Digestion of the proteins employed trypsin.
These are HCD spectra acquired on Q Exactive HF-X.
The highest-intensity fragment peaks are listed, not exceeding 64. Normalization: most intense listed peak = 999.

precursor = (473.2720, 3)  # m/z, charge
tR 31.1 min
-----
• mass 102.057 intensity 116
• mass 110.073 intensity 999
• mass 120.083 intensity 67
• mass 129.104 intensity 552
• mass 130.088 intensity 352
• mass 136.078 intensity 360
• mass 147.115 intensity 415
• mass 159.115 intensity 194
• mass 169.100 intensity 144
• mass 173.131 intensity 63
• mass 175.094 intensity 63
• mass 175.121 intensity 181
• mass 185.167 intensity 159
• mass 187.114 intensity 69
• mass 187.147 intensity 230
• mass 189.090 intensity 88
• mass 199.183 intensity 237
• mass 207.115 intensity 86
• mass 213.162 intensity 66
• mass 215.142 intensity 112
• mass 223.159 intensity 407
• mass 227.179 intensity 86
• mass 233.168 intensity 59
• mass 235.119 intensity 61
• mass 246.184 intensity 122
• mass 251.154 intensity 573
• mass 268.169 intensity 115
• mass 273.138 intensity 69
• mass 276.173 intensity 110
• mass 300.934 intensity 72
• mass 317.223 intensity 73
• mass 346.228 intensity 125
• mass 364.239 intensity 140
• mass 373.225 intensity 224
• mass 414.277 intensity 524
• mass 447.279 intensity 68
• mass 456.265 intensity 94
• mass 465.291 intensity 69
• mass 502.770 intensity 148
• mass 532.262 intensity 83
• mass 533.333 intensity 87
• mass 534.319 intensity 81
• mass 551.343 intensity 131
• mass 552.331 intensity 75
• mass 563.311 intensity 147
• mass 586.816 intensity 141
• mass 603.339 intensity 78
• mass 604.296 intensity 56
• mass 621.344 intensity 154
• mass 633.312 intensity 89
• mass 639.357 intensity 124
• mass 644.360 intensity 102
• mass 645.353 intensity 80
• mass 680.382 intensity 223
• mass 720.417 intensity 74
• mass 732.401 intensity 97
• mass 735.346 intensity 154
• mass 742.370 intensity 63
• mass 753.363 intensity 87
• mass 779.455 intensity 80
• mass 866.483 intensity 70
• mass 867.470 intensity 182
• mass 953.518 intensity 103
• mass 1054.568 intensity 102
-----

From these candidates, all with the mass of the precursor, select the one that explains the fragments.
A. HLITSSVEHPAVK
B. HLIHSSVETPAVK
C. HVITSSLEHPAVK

HLITSSVEHPAVK, option A. How many b and y ions does each candidate match? 17 for A, 11 for B and 10 for C.

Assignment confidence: very high, 99%
Annotation:
102.057,imm. E
110.073,imm. H
129.104,y1-H2O
130.088,y1-NH3
147.115,y1
159.115,y3++
169.100,internal PA
187.147,internal IT-CO
189.090,internal TS
199.183,internal LI-CO
215.142,internal IT
223.159,a2
227.179,internal LI
246.184,y2
251.154,b2
268.169,internal PAV
276.173,y5++
317.223,y3
346.228,b3-H2O
364.239,b3
414.277,y4
447.279,b4-H2O
465.291,b4
502.770,b9++
551.343,y5
586.816,b11++
621.344,b6-H2O
639.357,b6
680.382,y6
720.417,b7-H2O
779.455,y7
866.483,y8
867.470,b8
953.518,y9
1054.568,y10